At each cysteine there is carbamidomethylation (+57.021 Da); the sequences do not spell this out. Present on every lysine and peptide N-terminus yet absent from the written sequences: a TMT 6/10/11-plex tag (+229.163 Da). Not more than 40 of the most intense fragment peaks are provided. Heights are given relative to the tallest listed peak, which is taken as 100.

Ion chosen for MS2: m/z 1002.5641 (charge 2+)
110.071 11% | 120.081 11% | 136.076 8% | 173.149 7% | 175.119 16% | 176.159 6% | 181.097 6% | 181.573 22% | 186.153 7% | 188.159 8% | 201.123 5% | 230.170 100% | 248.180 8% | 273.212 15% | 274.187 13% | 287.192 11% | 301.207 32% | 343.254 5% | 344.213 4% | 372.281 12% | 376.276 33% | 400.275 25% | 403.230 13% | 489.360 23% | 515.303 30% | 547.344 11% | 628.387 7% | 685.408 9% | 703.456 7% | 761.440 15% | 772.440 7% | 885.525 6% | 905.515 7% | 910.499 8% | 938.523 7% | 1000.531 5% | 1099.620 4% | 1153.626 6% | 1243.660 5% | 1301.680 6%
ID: GIDLGSLVDSDVDLK 0.99
PTMs: only the fixed ones | Theoretical neutral mass: 2003.1192 Da | Explained intensity: 53% | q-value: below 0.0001 | Neutral mass: 2003.114 Da | Residues whose order the peaks leave open: V8-D9, S10-D11, V12-D13
Fragment annotation:
  376.276 y1
  489.360 y2
  703.456 y4
  905.515 y6
  287.192 b1
  400.275 b2
  515.303 b3
  628.387 b4
  685.408 b5
  772.440 b6
  885.525 b7
  1099.620 b9
  1301.680 b11
  372.281 a2
  230.170 intact tag

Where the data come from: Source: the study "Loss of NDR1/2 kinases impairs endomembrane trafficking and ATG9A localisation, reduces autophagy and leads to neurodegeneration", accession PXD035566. Organism: Mus musculus. The sample: strain: C57BL/6J background; material: hippocampus; time: postnatal day 20; extract: total proteome (phospho-enrichment flow-through), high-pH reversed-phase fraction; tmt mix: 5 control and 5 Ndr1/2 double knockout hippocampi; fraction: high-pH fraction 4. The peptides come from proteins digested with trypsin. The spectra come from Orbitrap Eclipse, and fragmentation was by HCD.